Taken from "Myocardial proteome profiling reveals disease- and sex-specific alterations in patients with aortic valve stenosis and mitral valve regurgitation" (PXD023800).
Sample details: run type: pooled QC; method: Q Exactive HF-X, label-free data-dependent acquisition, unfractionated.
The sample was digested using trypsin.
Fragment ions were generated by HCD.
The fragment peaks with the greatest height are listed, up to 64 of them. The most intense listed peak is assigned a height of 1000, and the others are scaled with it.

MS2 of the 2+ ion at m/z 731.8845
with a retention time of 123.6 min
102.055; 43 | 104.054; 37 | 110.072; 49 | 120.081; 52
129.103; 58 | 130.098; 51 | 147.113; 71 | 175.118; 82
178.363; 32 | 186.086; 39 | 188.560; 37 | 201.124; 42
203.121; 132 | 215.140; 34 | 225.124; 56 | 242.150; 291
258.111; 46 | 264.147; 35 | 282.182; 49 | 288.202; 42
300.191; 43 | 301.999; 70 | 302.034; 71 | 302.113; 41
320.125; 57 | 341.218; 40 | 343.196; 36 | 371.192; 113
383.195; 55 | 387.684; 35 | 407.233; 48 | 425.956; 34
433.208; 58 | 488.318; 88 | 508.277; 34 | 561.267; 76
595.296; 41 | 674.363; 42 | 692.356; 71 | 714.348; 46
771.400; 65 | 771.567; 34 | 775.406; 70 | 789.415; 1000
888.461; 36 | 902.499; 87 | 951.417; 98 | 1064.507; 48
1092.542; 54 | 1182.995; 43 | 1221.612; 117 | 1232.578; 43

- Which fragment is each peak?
  147.113 (y1 +K) | 407.233 (y3 +PY) | 508.277 (y4 +T) | 692.356 (y6 +PS) | 789.415 (y7 +P) | 902.499 (y8 +I) | 1221.612 (y10 +EW[+3.9949]) | 242.150 (b2 +IQ) | 371.192 (b3 +E) | 561.267 (b4 +W[+3.9949]) | 771.400 (b6 +IP) | 129.103 (y1-H2O) | 225.124 (b2-NH3) | 343.196 (a3) | 258.111 (internal-QE) | 302.113 (internal-EW[+3.9949]-H2O) | 320.125 (internal-EW[+3.9949]) | 383.195 (internal-PPST) | 433.208 (internal-EW[+3.9949]I) | 102.055 (immonium E)

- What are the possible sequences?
  IQEW[+3.9949]IPPSTPYK
Chance of being right: 90%

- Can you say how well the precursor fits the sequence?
  Theoretical m/z = 731.8825, thus error = +2.8 ppm.

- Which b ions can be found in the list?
  b2, b3, b4 and b6.

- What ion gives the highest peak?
  What appears at m/z 789.415 is y7, namely the last 7 residues (PPSTPYK), charge 1+.

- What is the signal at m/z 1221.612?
  At m/z 1221.612: y10, corresponding to the last 10 residues (EWIPPSTPYK), charge 1+.